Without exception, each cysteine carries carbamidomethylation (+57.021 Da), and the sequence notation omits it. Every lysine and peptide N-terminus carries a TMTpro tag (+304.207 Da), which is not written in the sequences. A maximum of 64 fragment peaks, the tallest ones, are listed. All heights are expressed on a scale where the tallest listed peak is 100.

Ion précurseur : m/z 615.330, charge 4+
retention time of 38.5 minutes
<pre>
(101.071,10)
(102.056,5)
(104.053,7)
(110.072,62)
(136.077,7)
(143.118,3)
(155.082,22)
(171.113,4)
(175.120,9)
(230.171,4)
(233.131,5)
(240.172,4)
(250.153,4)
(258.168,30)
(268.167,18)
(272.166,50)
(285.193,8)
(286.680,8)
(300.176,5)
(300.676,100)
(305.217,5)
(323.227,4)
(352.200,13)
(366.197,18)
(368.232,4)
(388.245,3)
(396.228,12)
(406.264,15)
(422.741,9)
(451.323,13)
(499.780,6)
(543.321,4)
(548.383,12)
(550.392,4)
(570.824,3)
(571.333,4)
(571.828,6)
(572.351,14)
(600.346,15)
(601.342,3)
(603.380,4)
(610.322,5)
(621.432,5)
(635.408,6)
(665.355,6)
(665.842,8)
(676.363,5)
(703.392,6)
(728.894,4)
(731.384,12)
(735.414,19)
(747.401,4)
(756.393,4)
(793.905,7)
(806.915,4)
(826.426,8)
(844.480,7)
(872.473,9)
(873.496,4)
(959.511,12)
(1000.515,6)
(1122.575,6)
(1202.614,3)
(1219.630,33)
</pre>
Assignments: 175.120 = y1 +R | 572.351 = y5 | 286.680 = y5++ | 735.414 = y6 +Y | 872.473 = y7 +H | 959.511 = y8 +S | 1122.575 = y9 +Y | 1219.630 = y10 +P | 610.322 = y10++ | 406.264 = b1 +T | 543.321 = b2 +H | 272.166 = b2++ | 600.346 = b3 +G | 300.676 = b3++ | 731.384 = b4 +M | 366.197 = b4++ | 844.480 = b5 +L | 422.741 = b5++ | 499.780 = b7++ +PG | 793.905 = b12++ | 1202.614 = y10-NH3 | 665.355 = y11-H2O++ | 665.842 = y11-NH3++ | 703.392 = a4 | 143.118 = internal GL-CO | 155.082 = internal PG | 171.113 = internal GL | 268.167 = internal LPG | 396.228 = internal PGLQ | 101.071 = immonium Q | 104.053 = immonium M | 110.072 = immonium H | 136.077 = immonium Y | 305.217 = tag ion
Assignment: THGMLPGLQPYSHYALNVR 0.90
Calculated monoisotopic mass: 2457.2912 Da
Matched intensity: 74%
Backbone bonds with an ion: 13 of 18
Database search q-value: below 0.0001
Source protein: Neuronal cell adhesion molecule (Nrcam, Q810U4)
Residues: 905-923
Species: Mus musculus
Observed mass: 2457.291 Da
Residues the ladder does not order: P6-G7, L8-Q9, A15-V18

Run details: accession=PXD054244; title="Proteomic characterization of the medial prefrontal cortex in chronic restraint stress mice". Species: Mus musculus. The sample: material: medial prefrontal cortex. Proteolysis was carried out with trypsin. Acquisition instrument: Orbitrap Fusion Lumos.